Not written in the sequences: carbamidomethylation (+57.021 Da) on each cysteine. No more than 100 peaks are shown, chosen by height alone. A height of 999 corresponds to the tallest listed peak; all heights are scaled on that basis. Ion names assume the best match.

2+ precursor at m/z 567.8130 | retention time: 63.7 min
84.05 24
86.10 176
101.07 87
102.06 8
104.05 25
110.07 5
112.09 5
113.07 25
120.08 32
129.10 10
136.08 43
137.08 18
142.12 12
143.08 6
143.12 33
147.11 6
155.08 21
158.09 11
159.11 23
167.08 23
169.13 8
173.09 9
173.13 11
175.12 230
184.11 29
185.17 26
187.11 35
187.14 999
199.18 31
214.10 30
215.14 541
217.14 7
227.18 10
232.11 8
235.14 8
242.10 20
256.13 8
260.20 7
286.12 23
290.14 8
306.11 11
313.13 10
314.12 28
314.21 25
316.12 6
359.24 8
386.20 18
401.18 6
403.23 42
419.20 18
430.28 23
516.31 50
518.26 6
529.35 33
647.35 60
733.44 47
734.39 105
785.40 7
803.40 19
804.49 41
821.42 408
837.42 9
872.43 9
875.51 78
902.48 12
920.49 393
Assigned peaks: 86.10 imm L/I, 104.05 imm M, 112.09 imm R-NH3, 158.09 y1-NH3, 159.11 internal VS-CO, 175.12 y1, 187.11 internal VS, 187.14 a2, 199.18 internal II-CO, 215.14 b2, 227.18 internal II, 290.14 y2, 306.11 internal SSM, 314.21 b3, 386.20 y3-NH3, 403.23 y3, 419.20 internal SSMI, 516.31 y4, 647.35 y5, 734.39 y6, 803.40 y7-H2O, 821.42 y7, 902.48 y8-H2O, 920.49 y8
Interpretation: TLVSSMIIDR
Conf.: 0.99
Mods: none
Chemical formula: C48H87N13O16S
Share of listed intensity explained: 79%
Cleavages seen: 8 of 9
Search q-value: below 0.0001
Neutral mass: 1133.611 Da
Residues the ladder does not order: T1-L2

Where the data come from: This one is from Microbacterium sp. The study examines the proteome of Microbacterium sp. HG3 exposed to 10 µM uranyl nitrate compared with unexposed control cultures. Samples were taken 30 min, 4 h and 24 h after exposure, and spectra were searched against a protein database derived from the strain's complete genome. Sample details: strain: HG3. The digestion used trypsin. Data were collected on Q Exactive HF.